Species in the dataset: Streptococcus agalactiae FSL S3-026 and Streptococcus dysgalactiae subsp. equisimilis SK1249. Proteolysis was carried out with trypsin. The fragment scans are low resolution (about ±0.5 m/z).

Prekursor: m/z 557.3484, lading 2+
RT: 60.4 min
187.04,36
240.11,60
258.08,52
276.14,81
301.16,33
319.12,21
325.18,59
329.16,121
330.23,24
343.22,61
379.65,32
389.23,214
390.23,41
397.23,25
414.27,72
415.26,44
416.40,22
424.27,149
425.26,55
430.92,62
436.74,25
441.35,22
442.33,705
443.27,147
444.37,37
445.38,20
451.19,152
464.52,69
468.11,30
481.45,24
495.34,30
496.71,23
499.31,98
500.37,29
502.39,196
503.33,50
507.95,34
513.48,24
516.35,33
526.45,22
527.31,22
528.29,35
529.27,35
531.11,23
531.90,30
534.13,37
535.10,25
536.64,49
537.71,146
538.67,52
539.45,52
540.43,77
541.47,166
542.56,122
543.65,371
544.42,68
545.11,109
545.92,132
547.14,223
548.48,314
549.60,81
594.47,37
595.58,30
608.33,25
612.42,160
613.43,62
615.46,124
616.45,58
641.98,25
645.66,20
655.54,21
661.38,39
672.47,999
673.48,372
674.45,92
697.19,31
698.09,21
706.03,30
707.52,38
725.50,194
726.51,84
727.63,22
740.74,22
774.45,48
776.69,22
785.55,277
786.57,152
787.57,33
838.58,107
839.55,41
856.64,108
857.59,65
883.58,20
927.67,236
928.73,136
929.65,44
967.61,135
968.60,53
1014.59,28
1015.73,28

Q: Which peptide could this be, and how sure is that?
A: VSAALGLIIEK
Match probability: 99%

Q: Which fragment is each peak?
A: b3-H2O+ (240.11), y2+ (276.14), b4+ (329.16), y3+ (389.23), y3+ iso1 (390.23), b5-H2O+ (424.27), b5-H2O+ iso1 (425.26), b5+ (442.33), b5+ iso1 (443.27), b6+ (499.31), b6+ iso1 (500.37), y4+ (502.39), y4+ iso1 (503.33), precursor-H2O++ (548.48), b7-H2O+ (594.47), b7+ (612.42), b7+ iso1 (613.43), y5+ (615.46), y5+ iso1 (616.45), y6+ (672.47), y6+ iso1 (673.48), b8-H2O+ (707.52), b8+ (725.50), b8+ iso1 (726.51), y7+ (785.55), y7+ iso1 (786.57), b9+ (838.58), y8+ (856.64), y8+ iso1 (857.59), y9+ (927.67), y9+ iso1 (928.73), b10+ (967.61), b10+ iso1 (968.60), y10+ (1014.59)

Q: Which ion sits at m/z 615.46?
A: The identity of the m/z 615.46 peak is y5+: the last 5 residues (LIIEK), charge 1+.

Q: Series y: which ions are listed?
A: y2, y3, y4, y5, y6, y7, y8, y9 and y10.